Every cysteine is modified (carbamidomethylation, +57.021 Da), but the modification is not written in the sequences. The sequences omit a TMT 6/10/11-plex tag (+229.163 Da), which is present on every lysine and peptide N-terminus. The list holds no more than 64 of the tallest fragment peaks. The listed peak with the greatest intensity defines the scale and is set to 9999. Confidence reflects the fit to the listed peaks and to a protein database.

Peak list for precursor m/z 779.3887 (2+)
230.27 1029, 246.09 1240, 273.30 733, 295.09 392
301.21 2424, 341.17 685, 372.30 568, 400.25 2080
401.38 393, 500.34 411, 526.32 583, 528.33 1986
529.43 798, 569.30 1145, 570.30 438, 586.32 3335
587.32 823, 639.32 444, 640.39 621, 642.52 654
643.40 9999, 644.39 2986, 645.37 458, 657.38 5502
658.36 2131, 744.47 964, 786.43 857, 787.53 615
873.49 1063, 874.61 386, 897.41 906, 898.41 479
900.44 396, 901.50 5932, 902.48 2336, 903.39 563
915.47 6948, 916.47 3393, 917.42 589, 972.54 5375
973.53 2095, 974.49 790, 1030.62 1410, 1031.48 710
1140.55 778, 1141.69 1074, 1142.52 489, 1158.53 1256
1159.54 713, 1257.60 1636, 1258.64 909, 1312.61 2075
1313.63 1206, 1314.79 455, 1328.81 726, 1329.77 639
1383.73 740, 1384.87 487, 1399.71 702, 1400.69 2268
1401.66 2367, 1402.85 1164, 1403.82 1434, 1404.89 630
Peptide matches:
* AVQDEEAPGGEAR [very strong]
Monoisotopic mass: 1556.7634 Da
Explained intensity: 80%
From protein: CSC1/OSCA1-like 7TM region domain-containing protein (PCAL00307_LOCUS17291, A0A7S4A2Z5)
Protein's organism: Pelagomonas calceolata
Precursor neutral mass: 1556.763 Da
Order not fixed by the main ion series: P8-E11
Fragment assignments: 246.09 is y2+ | 273.30 is a1+ | 301.21 is b1+ | 372.30 is a2+ | 400.25 is b2+ | 401.38 is b2+ 13C | 500.34 is a3+ | 528.33 is b3+ | 529.43 is b3+ 13C | 569.30 is y6-NH3+ | 570.30 is y6-NH3+ 13C | 586.32 is y6+ | 587.32 is y6+ 13C | 639.32 is y7-H2O+ | 640.39 is y7-NH3+ | 643.40 is b4+ | 644.39 is b4+ 13C | 657.38 is y7+ | 658.36 is y7+ 13C | 744.47 is a5+ | 786.43 is y8+ | 873.49 is a6+ | 897.41 is y9-H2O+ | 901.50 is b6+ | 902.48 is b6+ 13C | 915.47 is y9+ | 916.47 is y9+ 13C | 972.54 is b7+ | 973.53 is b7+ 13C | 1030.62 is y10+ | 1031.48 is y10+ 13C | 1140.55 is y11-H2O+ | 1158.53 is y11+ | 1159.54 is y11+ 13C | 1257.60 is y12+ | 1258.64 is y12+ 13C | 1312.61 is b11+ | 1313.63 is b11+ 13C | 1383.73 is b12+ | 1384.87 is b12+ 13C

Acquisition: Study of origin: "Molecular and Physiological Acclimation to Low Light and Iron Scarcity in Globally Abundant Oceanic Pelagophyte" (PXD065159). Sampled organism(s): Pelagomonas calceolata. The sample: strain: CCMP1756; material: cells; medium: Aquil synthetic seawater; mixed conditions: iron replete, deplete and resupply at high and low light, day and night, plus pooled reference; fraction: 9. The digestion used trypsin. Acquired on LTQ Orbitrap Velos with CID. Fragment m/z values are accurate only to about 0.5.